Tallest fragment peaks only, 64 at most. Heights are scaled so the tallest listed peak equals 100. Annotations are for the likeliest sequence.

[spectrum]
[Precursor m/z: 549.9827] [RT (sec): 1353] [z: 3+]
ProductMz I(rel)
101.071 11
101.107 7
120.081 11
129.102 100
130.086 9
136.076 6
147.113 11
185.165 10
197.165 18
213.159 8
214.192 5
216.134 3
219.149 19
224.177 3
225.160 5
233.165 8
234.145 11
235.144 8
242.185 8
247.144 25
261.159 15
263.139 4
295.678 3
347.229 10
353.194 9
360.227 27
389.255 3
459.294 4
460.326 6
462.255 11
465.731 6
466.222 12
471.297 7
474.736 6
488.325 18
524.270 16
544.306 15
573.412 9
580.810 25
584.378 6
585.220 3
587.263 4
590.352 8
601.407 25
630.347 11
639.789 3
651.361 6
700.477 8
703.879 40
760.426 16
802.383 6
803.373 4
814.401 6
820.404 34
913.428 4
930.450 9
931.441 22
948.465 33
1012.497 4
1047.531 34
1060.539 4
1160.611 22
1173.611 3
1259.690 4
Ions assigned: 101.071 immonium Q, 101.107 a1, 120.081 immonium F, 129.102 y1-H2O, 130.086 y1-NH3, 147.113 y1, 185.165 internal-VI-CO, 213.159 internal-VI, 214.192 a2, 216.134 y2-H2O, 219.149 internal-FV-CO, 224.177 b2-H2O, 225.160 b2-NH3, 233.165 internal-IF-CO, 234.145 y2, 242.185 b2, 247.144 internal-FV, 261.159 internal-IF, 295.678 y5^2, 347.229 y3, 353.194 y6^2, 360.227 internal-IFV, 389.255 b3, 459.294 internal-FVIV, 460.326 a4, 462.255 y4, 465.731 y8-H2O^2, 466.222 y8-NH3^2, 471.297 b4-NH3, 474.736 y8^2, 488.325 b4, 524.270 y9^2, 544.306 prec-NH3^3, 573.412 a5, 580.810 y10^2, 584.378 b5-NH3, 590.352 y5, 601.407 b5, 630.347 y11^2, 651.361 b11^2, 700.477 b6, 703.879 y12^2, 760.426 y13^2, 803.373 y7-NH3, 820.404 y7, 930.450 y8-H2O, 931.441 y8-NH3, 948.465 y8, 1047.531 y9, 1160.611 y10, 1259.690 y11
Assignment: KIFVIVQDDKDLSK (confidence 99%)
Mods: none | Chemical formula: C75H126N18O23 | Error: +1.2 ppm | Explained intensity: 91% | Backbone bonds with an ion: 13 of 13 | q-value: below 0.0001 | Protein: Transcription termination/antitermination protein NusA (nusA, B2UQQ4) | Organism: Akkermansia muciniphila | Precursor neutral mass: 1646.926 Da | Order taken from the database: none

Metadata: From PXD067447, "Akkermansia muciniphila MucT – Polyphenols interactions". In terms of species, the sample is from Akkermansia muciniphila ATCC BAA-835. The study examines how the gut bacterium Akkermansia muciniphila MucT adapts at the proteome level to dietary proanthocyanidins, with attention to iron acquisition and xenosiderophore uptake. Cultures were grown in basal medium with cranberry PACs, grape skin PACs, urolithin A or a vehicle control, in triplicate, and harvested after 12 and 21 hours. The sample: strain: MucT (ATCC BAA-835); material: cells; medium: basal medium; treatment: vehicle control; time: 21 h. Enzymatic digestion was performed using trypsin. Peptides were fragmented with HCD and the spectra were recorded on Orbitrap Exploris 480.